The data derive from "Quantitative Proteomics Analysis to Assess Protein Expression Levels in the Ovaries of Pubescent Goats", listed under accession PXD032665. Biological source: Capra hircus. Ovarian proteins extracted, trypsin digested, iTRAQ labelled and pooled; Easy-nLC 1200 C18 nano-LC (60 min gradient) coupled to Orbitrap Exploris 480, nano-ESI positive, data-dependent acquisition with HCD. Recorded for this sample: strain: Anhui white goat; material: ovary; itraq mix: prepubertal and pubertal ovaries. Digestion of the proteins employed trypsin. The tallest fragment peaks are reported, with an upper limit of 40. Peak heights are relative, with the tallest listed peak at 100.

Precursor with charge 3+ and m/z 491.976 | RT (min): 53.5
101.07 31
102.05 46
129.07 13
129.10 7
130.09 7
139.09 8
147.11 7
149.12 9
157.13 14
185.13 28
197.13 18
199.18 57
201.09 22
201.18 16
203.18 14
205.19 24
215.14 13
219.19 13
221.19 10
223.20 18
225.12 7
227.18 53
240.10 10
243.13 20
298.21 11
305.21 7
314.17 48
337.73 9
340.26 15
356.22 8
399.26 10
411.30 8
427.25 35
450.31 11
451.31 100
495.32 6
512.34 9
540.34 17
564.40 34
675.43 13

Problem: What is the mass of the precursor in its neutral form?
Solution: From (m/z − 1.00728) × 3 we get 1472.906 Da.

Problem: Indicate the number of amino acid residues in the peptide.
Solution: 10 residues in total.

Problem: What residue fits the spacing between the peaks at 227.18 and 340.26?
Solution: The observed gap, 113.08, agrees with the residue mass of leucine or isoleucine (L/I), 113.08.

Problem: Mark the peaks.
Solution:
- y(2) +LK(itraq8), 564.40
- b(2) +IL, 227.18
- b(3) +L, 340.26
- b(4) +A, 411.30
- b(5) +E, 540.34
- y(3)-NH3, 675.43
- a(2), 199.18
- a(5), 512.34
- int. LLA, 298.21
- int. LAE, 314.17
- int. LLAE, 427.25
- imm(Q), 101.07
- imm(E), 102.05

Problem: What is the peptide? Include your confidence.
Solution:
* ILLAELEQLK(itraq8) (prob. 0.99)

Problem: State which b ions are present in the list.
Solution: b2, b3, b4 and b5.

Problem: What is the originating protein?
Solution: Vimentin (VIM, A0A8C2RW95), residues 144 to 153.